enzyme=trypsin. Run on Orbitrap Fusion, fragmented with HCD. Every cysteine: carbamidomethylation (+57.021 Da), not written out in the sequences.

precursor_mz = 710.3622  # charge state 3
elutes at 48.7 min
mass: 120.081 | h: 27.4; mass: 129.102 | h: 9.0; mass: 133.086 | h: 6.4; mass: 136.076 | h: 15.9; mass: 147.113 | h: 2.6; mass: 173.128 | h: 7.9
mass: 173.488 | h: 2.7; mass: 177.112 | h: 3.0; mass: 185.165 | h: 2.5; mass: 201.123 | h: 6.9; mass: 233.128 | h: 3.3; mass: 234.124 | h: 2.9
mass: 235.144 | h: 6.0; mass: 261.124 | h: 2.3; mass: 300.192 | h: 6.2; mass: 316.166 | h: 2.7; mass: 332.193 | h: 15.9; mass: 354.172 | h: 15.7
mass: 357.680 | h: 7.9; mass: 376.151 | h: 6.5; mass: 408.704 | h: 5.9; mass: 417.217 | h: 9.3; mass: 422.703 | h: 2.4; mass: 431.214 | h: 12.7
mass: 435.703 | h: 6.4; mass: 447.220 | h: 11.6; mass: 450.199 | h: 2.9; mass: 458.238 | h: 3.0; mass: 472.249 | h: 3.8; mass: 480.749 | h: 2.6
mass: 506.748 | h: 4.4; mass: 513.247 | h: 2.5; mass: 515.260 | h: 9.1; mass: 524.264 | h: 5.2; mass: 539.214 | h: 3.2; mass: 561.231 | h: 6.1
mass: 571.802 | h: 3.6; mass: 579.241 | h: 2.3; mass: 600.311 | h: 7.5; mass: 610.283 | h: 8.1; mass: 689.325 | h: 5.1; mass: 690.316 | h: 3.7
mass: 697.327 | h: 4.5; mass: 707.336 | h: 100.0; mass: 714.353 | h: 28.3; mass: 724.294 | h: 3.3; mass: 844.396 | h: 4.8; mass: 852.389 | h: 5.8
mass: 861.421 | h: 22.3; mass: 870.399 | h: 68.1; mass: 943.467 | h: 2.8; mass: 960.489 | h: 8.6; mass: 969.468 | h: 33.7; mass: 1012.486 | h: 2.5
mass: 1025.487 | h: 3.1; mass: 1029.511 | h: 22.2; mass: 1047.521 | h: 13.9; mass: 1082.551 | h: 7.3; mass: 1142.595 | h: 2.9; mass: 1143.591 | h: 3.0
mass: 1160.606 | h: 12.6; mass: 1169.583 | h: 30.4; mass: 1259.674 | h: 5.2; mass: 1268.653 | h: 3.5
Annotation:
147.113: y1 +K
332.193: y3 +GQ
447.220: y4 +D
610.283: y5 +Y
707.336: y6 +P
354.172: y6²⁺
870.399: y7 +Y
435.703: y7²⁺
969.468: y8 +V
1082.551: y9 +I
1169.583: y10 +S
1268.653: y11 +V
472.249: b5
600.311: b6 +Q
714.353: b7 +N
357.680: b7²⁺
861.421: b8 +F
431.214: b8²⁺
960.489: b9 +V
480.749: b9²⁺
1047.521: b10 +S
524.264: b10²⁺
1160.606: b11 +I
1259.674: b12 +V
129.102: y1-H2O
689.325: y6-H2O
690.316: y6-NH3
852.389: y7-H2O
697.327: b7-NH3
844.396: b8-NH3
422.703: b8-NH3²⁺
943.467: b9-NH3
1029.511: b10-H2O
515.260: b10-H2O²⁺
1142.595: b11-H2O
571.802: b11-H2O²⁺
173.128: int. SI-CO
201.123: int. SI
233.128: int. YP-CO
261.124: int. YP
300.192: int. VSI
376.151: int. PYD
539.214: int. YPYD
561.231: int. PYDGQ
120.081: imm. F
136.076: imm. Y
1143.591: b11-H2O M+1
Sequence: KNAGTQNFVSIVYPYDGQK 99%
PTMs: none
Elemental formula: C96H145N25O30
Theoretical neutral mass: 2128.0589 Da
Mass error: +2.7 ppm
Bonds covered: 13 of 18